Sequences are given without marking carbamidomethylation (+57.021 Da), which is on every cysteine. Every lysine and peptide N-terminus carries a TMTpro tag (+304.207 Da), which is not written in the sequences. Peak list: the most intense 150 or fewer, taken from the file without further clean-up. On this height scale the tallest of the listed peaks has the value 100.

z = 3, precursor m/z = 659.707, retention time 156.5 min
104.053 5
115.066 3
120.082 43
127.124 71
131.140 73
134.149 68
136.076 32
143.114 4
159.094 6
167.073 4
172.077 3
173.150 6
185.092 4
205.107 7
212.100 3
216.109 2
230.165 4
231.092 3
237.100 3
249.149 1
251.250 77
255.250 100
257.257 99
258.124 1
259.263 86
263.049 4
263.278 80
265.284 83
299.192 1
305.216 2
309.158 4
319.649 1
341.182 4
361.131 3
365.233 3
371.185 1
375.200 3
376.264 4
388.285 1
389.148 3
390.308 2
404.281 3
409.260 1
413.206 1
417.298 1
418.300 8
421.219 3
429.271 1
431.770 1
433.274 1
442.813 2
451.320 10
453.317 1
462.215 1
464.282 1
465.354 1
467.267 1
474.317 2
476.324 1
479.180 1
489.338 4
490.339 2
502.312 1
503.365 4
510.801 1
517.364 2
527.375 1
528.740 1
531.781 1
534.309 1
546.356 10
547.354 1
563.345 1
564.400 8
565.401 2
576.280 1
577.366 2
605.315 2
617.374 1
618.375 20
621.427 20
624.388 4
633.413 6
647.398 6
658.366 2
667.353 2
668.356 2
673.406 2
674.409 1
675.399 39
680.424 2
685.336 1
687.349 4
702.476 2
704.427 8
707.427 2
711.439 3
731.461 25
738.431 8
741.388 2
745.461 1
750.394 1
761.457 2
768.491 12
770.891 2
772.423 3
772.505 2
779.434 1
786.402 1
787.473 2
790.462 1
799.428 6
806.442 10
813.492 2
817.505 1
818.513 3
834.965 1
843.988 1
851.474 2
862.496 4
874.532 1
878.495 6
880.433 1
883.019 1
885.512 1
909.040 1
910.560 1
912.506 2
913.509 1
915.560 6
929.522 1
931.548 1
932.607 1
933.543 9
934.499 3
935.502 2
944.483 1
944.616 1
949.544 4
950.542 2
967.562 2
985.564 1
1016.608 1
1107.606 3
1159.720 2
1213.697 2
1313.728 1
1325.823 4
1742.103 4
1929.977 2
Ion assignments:
ion	m/z
y1 +K	451.32
y2 +L	564.40
y3 +G	621.43
y4 +F	768.49
y5 +F	915.56
b1 +I	418.30
b2 +Q	546.36
b3 +E	675.40
b4 +M	806.44
b5 +Q	934.50
a1	390.31
a3	647.40
imm M	104.05
imm F	120.08
whole tag	305.22
tag reporter	127.12
tag reporter	131.14
tag reporter	134.15
b2 13C	547.35
y2 13C	565.40
b5 13C	935.50
Likeliest peptide: IQEMQQFFGLK (0.99)
PTMs: only the fixed ones; Calculated mass: 1976.1050 Da; Bonds covered: 10 of 10; From protein: Macrophage metalloelastase (Mmp12, G3GUV3); Protein's organism: Cricetulus griseus; Measured neutral mass: 1976.099 Da; Stretches of unproven order: none

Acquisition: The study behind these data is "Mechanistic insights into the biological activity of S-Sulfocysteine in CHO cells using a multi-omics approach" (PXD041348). Organism of origin: Cricetulus griseus. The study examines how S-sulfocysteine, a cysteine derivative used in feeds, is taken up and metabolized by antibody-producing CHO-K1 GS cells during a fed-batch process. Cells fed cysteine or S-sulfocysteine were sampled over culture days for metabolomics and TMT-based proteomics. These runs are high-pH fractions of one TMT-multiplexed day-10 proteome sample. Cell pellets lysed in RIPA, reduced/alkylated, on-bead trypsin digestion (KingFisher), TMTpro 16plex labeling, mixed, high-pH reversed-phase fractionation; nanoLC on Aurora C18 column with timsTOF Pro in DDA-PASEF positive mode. Sample conditions: run type: fraction series; strain: CHO-K1 GS; material: cells; extract: tryptic peptides, high pH reversed-phase fraction; fraction: fraction 4. Digested with trypsin. The data come from timsTOF Pro.